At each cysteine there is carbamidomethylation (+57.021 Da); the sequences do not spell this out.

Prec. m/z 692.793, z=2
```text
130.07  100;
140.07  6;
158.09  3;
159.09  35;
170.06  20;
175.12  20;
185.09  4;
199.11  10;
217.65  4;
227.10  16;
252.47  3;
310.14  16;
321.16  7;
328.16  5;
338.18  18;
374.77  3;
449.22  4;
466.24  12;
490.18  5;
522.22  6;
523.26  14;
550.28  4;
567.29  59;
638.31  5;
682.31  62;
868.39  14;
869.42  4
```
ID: ATDNDWDTQYR 0.99
Modifications: none
Formula: C58H81N17O23
Explained intensity: 50%
Taxon: Pseudomonas aeruginosa
Specificity: one end was not made by the enzyme
Fragment ions:
```text
130.07  100 [unknown];
140.07  6 [unknown];
158.09  3 [unknown];
159.09  35 [imm W];
170.06  20 [unknown];
175.12  20 [y(1)];
185.09  4 [unknown];
199.11  10 [unknown];
217.65  4 [unknown];
227.10  16 [unknown];
252.47  3 [unknown];
310.14  16 [unknown];
321.16  7 [y(2)-17];
328.16  5 [unknown];
338.18  18 [y(2)];
374.77  3 [unknown];
449.22  4 [y(3)-17];
466.24  12 [y(3)];
490.18  5 [unknown];
522.22  6 [unknown];
523.26  14 [unknown];
550.28  4 [unknown];
567.29  59 [y(4)];
638.31  5 [unknown];
682.31  62 [y(5)];
868.39  14 [y(6)];
869.42  4 [unknown]
```

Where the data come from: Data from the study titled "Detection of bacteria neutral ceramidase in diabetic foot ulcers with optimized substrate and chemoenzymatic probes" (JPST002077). Sampled organism(s): Pseudomonas aeruginosa PAO1. Recorded for this sample: strain: PAO1. Digestion: trypsin.